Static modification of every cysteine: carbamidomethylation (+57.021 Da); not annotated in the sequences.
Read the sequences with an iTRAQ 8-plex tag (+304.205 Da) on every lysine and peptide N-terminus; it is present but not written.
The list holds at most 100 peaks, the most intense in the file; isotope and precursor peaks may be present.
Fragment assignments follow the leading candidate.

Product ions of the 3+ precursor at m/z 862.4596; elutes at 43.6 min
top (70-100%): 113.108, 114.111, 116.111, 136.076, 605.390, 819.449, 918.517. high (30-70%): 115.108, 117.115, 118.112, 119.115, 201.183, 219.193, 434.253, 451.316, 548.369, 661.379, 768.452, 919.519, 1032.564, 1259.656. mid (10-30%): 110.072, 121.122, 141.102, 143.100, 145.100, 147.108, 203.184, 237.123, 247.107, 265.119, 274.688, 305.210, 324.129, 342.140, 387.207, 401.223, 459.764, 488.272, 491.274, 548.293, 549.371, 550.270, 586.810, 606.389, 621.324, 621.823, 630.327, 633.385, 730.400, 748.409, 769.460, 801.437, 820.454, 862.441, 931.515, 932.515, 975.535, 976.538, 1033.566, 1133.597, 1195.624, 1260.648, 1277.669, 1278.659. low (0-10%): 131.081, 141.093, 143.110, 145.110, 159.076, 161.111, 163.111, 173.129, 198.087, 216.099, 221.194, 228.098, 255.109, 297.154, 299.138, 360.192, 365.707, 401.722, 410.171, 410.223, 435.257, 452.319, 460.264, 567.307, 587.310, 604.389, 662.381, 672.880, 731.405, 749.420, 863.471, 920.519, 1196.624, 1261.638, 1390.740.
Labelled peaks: 451.316 [y1], 548.369 [y2], 274.688 [y2 2+], 605.390 [y3], 768.452 [y4], 931.515 [y5], 1195.624 [y7], 434.253 [b1], 491.274 [b2], 548.293 [b3], 661.379 [b4], 748.409 [b5], 819.449 [b6], 918.517 [b7], 975.535 [b8], 1032.564 [b9], 1133.597 [b10], 1277.669 [b12], 1390.740 [b13], 730.400 [b5-H2O], 801.437 [b6-H2O], 1259.656 [b12-H2O], 633.385 [a4], 131.081 [int(SA-CO)], 159.076 [int(SA)], 198.087 [int(GGT-H2O)], 216.099 [int(GGT)], 237.123 [int(YT-CO)], 247.107 [int(YT-H2O)], 265.119 [int(YT)], 136.076 [Y immonium], 305.210 [cleaved tag], 113.108 [reporter ion], 114.111 [reporter ion], 115.108 [reporter ion], 116.111 [reporter ion], 117.115 [reporter ion], 118.112 [reporter ion], 119.115 [reporter ion], 121.122 [reporter ion], 435.257 [b1 isotope], 452.319 [y1 isotope], 549.371 [y2 isotope], 606.389 [y3 isotope], 662.381 [b4 isotope], 731.405 [b5-H2O isotope], 769.460 [y4 isotope], 820.454 [b6 isotope], 919.519 [b7 isotope], 920.519 [b7 2nd isotope], 932.515 [y5 isotope], 976.538 [b8 isotope], 1033.566 [b9 isotope], 1196.624 [y7 isotope]
Possible sequences:
#1 EGGISAVGGTGSIYTYYGPK, 99%
Modifications: only the fixed ones
Calculated monoisotopic mass: 2584.3634 Da
Error: -2.5 ppm
Intensity explained: 73%
Cleavages seen: 17 of 19
Protein: DUF6815 domain-containing protein (PCOR1329_LOCUS20026, A0ABN9REF9)
Stretches of unproven order: G11-S12, Y14-T15

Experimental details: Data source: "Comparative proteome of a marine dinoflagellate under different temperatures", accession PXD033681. Organism of origin: Prorocentrum donghaiense. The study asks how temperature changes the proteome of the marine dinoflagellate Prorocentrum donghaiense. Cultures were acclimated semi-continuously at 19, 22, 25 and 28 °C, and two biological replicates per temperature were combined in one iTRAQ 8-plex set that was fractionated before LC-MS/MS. The proteins had been digested by trypsin. The peptide ions were fragmented by HCD; the mass spectrometer was Q Exactive.